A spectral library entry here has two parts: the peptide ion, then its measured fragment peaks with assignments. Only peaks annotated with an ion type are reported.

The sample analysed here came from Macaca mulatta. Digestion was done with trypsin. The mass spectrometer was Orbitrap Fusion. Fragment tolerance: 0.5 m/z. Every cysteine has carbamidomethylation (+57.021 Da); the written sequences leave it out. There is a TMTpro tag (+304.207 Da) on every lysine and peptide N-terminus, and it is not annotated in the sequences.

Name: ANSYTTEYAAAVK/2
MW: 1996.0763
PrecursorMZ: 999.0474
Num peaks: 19
451.34 622 y_1
550.36 710 y_2
621.44 504 y_3
692.52 999 y_4
740.24 418 b_4
763.40 382 y_5
924.48 239 b_6-H2O
926.52 484 y_6
989.93 513 precursor-H2O++
1055.65 219 y_7
1071.54 257 b_7
1234.49 455 b_8
1305.63 452 b_9
1306.67 393 b_9 M+1
1376.64 644 b_10
1447.59 831 b_11
1448.58 355 b_11 M+1
1546.72 682 b_12
1621.89 276 y_12
Confidence in the match: 99%

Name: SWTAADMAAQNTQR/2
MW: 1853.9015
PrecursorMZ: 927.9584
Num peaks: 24
392.24 121 b_1
404.26 96 y_3
550.24 126 a_2
679.29 212 b_3
717.25 192 y_6
750.48 302 b_4
788.32 125 y_7
789.41 68 y_7 M+1
821.43 151 b_5
918.94 173 precursor-H2O++
919.40 999 y_8
936.42 628 b_6
1034.35 123 y_9
1067.46 153 b_7
1105.58 203 y_10
1106.60 100 y_10 M+1
1138.55 162 b_8
1139.50 86 b_8 M+1
1176.45 508 y_11
1177.40 102 y_11 M+1
1209.50 81 b_9
1277.60 288 y_12
1337.61 68 b_10
1463.54 228 y_13
Confidence in the match: 99%

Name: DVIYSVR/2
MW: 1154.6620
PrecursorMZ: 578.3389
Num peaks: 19
420.20 605 b_1
507.21 63 y_4-NH3
519.32 186 b_2
520.35 70 b_2 M+1
524.34 100 y_4
569.29 425 precursor-H2O++
632.43 462 b_3
633.44 123 b_3 M+1
637.38 120 y_5
638.38 62 y_5 M+1
736.43 999 y_6
737.44 255 y_6 M+1
795.42 328 b_4
796.38 62 b_4 M+1
864.48 255 b_5-H2O
882.48 262 b_5
883.53 56 b_5 M+1
963.53 238 b_6-H2O
981.52 178 b_6
Confidence in the match: 99%

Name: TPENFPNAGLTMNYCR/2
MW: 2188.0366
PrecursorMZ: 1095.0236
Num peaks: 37
378.21 65 a_1
406.27 366 b_1
612.32 68 y_4
632.37 115 b_3
633.40 46 b_3 M+1
743.29 47 y_5
746.41 197 b_4
747.21 47 b_4 M+1
844.30 161 y_6
845.33 101 y_6 M+1
865.45 121 a_5
892.38 194 y_15++
893.39 497 b_5
957.41 67 y_7
1014.43 167 y_8
1015.47 98 y_8 M+1
1085.49 89 y_9
1086.05 145 precursor-H2O++
1086.98 190 precursor-NH3++
1104.45 72 b_7
1175.54 159 b_8
1176.56 49 b_8 M+1
1232.55 74 b_9
1279.53 76 y_11-NH3
1296.57 756 y_11
1297.62 677 y_11 M+1
1328.56 58 b_10-NH3
1345.70 96 b_10
1443.69 205 y_12
1444.58 177 y_12 M+1
1557.65 249 y_13
1558.67 159 y_13 M+1
1765.84 61 y_15-H2O
1766.76 80 y_15-NH3
1767.70 68 y_15-NH3 M+1
1783.73 999 y_15
1854.91 49 b_14
Confidence in the match: 99%

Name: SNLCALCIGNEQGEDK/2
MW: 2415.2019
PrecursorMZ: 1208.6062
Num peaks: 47
451.34 242 y_1
506.23 60 b_2
566.36 108 y_2
591.39 61 a_3
619.35 102 b_3
751.45 91 a_4
752.41 171 y_4
779.37 206 b_4
822.42 33 a_5
850.40 335 b_5
851.48 86 b_5 M+1
862.37 77 y_5-H2O
863.41 147 y_5-NH3
880.47 138 y_5
935.47 72 a_6
963.49 597 b_6
991.51 70 y_6-H2O
1009.43 105 y_6
1095.56 58 a_7
1123.54 623 y_7 or b_7
1163.53 159 y_8-NH3
1180.57 999 y_8
1181.58 299 y_8 M+1
1199.58 52 precursor-H2O++
1236.62 487 b_8
1237.59 135 b_8 M+1
1293.60 416 y_9 or b_9
1407.67 108 b_10
1436.66 196 y_10-NH3
1453.75 507 y_10
1454.68 278 y_10 M+1
1536.72 219 b_11
1537.72 97 b_11 M+1
1566.74 281 y_11
1567.71 80 y_11 M+1
1637.81 192 y_12
1638.80 104 y_12 M+1
1664.75 183 b_12
1665.70 103 b_12 M+1
1797.77 186 y_13
1798.71 67 y_13 M+1
1833.89 33 b_14-NH3
1850.87 174 b_14
1851.68 87 b_14 M+1
1911.04 68 y_14
1965.93 524 b_15
1966.92 223 b_15 M+1
Confidence in the match: 99%